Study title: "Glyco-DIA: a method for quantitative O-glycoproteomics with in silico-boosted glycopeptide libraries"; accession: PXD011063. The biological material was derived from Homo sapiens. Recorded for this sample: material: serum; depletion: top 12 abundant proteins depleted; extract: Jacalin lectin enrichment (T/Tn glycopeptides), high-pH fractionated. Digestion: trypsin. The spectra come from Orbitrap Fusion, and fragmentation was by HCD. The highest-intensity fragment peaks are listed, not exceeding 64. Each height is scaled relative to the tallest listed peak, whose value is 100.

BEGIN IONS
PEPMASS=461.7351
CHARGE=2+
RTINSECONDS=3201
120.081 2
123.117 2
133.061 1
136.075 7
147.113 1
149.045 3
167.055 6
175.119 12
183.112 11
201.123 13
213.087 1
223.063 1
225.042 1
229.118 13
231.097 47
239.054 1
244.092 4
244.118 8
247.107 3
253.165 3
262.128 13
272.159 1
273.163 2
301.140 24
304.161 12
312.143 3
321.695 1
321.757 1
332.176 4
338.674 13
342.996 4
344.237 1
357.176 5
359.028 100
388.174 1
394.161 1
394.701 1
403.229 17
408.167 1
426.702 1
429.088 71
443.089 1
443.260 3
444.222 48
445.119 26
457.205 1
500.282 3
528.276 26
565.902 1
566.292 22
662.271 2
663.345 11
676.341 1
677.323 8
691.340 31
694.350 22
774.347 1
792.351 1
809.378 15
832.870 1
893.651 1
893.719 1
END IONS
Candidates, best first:
1) LDQYVER: very strong, 99%
PTMs: none; Chemical formula: C40H63N11O14; Monoisotopic mass: 921.4556 Da; Mass error: +0.1 ppm; Share of listed intensity explained: 25%; Bonds covered: 6 of 6; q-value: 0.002; Organism: Homo sapiens; Measured neutral mass: 921.456 Da
Peaks accounted for: 175.119 = y1; 304.161 = y2; 403.229 = y3; 566.292 = y4; 694.350 = y5; 809.378 = y6; 229.118 = b2; 357.176 = b3; 676.341 = y5-18; 677.323 = y5-17; 338.674 = y5-18^2+; 792.351 = y6-17; 201.123 = a2; 136.075 = immonium Y